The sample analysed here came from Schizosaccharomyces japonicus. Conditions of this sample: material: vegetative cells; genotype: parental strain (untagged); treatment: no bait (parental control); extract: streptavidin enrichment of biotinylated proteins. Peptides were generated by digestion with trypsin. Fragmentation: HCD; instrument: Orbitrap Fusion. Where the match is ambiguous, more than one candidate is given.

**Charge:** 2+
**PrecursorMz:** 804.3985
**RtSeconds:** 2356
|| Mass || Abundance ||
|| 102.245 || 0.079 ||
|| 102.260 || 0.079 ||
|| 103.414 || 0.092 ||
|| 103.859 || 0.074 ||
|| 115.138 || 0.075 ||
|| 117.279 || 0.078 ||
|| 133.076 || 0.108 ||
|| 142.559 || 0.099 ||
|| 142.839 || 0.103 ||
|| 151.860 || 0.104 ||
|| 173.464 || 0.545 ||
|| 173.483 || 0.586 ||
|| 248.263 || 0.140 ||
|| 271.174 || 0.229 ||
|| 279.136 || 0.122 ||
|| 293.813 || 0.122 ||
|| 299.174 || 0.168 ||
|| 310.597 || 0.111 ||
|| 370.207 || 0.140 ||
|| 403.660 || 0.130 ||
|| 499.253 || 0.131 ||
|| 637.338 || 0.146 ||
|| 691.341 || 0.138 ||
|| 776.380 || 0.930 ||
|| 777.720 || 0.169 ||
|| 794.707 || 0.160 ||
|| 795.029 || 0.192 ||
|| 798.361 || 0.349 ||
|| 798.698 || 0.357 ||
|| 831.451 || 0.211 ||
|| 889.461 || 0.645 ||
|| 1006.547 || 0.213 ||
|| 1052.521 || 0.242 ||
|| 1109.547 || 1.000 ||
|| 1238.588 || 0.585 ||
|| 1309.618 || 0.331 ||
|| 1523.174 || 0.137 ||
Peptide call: AGGLAEGYLGNEELSK [strong, 90%]
Monoisotopic mass: 1606.7839 Da | Protein match: Alpha-aminoadipate reductase (lys1, B6JWU4) | Taxon: Schizosaccharomyces japonicus | Observed mass: 1606.782 Da | Order taken from the database: A1-L4, G10-K16
Labelled peaks: 776.380 -> y7, 889.461 -> y8, 1052.521 -> y9, 1109.547 -> y10, 1238.588 -> y11, 1309.618 -> y12, 299.174 -> b4, 370.207 -> b5, 499.253 -> b6, 271.174 -> a4